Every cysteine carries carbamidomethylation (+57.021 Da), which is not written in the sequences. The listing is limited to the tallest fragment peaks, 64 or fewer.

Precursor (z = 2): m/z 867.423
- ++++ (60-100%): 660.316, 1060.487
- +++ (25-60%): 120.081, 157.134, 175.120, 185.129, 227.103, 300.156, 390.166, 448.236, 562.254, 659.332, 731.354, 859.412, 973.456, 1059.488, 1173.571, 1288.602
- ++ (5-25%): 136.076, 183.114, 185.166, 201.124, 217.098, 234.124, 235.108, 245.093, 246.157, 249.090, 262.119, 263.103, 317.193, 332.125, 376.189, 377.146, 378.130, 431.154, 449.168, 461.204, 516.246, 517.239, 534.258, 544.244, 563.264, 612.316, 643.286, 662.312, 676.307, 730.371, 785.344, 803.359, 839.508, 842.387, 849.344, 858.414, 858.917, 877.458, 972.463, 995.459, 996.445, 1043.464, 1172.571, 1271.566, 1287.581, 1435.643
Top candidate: IADFNLSNQAPDMAAR [good, 90%]
Modified residues: none | Formula: C73H116N22O25S | Backbone bonds with an ion: 13 of 15 | Precursor neutral mass: 1732.831 Da | Residues whose order the peaks leave open: I1-A2, F4-N5
Labelled peaks: 660.32 (y6) | 1060.49 (y10) | 448.24 (y4) | 731.35 (y7) | 300.16 (b3) | 973.46 (y9) | 859.41 (y8) | 1173.57 (y11) | 157.13 (a2) | 185.13 (b2) | 175.12 (y1) | 120.08 (F immonium) | 263.10 (internal-DF) | 317.19 (y3) | 544.24 (b5-NH3) | 235.11 (internal-DF-CO) | 377.15 (internal-DFN) | 563.26 (y5) | 246.16 (y2) | 1043.46 (y10-NH3) | 858.92 (p-H2O++ M+1) | 201.12 (internal-LS) | 858.41 (p-H2O++) | 183.11 (internal-LS-H2O) | 842.39 (y8-NH3) | 262.12 (internal-FN) | 234.12 (internal-FN-CO) | 643.29 (y6-NH3)

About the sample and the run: Digest: trypsin. Fragment spectra were generated by HCD and measured on Q Exactive HF.